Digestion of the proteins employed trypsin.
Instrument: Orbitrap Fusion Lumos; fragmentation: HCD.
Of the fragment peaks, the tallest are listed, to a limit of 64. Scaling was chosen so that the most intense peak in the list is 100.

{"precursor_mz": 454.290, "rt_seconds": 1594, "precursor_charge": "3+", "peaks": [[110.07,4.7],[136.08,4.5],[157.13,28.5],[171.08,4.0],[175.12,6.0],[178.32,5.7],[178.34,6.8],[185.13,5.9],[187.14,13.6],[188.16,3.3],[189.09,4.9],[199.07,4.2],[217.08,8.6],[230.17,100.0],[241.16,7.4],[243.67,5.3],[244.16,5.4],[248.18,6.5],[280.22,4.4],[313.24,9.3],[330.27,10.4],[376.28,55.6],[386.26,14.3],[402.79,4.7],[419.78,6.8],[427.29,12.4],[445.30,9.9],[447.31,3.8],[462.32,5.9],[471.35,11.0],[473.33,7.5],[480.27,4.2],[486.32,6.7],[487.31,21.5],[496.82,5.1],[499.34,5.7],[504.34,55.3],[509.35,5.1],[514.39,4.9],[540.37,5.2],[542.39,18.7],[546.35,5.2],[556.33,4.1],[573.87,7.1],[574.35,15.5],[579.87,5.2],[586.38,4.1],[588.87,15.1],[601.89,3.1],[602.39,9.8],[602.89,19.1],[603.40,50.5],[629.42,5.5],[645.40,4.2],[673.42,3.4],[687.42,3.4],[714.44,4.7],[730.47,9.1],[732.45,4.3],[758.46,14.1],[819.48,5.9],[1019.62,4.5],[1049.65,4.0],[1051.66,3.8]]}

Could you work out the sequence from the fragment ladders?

Charge 3+ and m/z 454.290 put the neutral mass of the precursor at 1359.848 Da.

The y ladder begins at 19.018 (water plus a proton) and is read from the C-terminus:
y1 376.28: +357.26 = K(+229.16)
y2 504.34: +128.06 = Q
y3 603.40: +99.06 = V
y4 732.45: +129.05 = E
y5 819.48: +87.03 = S
Step from the final y ion to the whole peptide (MH+): 541.38 = residues not identified by this step

The b series goes from the N-terminus, and its starting value is a proton (1.007):
b2 185.13: +184.12 = a gap that may be A + L/I (this step gives no order)
b3 542.39: +357.26 = K(+229.16)
b4 629.42: +87.03 = S
b5 758.46: +129.04 = E
What is left from the last b ion to MH+ less water: 584.38 = residues not identified by this step

What the steps support is (184.12 Da)K(+229.16)SEVQK(+229.16); they leave the rest open.

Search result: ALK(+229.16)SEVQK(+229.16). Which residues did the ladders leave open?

Gap 184.12 -> AL (184.121)
The peptide's calculated mass is 1359.849 Da.

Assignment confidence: 99%
Marked peaks:
157.13 a2
185.13 b2
189.09 int SE-CO
199.07 int SE-H2O
217.08 int SE
230.17 intact tag
244.16 y2-NH3^2
376.28 y1
427.29 int K(+229.16)S-H2O
445.30 int K(+229.16)S
471.35 int LK(+229.16)
486.32 y2-H2O
487.31 y2-NH3
504.34 y2
514.39 a3
542.39 b3
579.87 y6-H2O^2
586.38 y3-NH3
588.87 y6^2
603.40 y3
629.42 b4
687.42 int LK(+229.16)SE
714.44 y4-H2O
730.47 a5
732.45 y4
758.46 b5
819.48 y5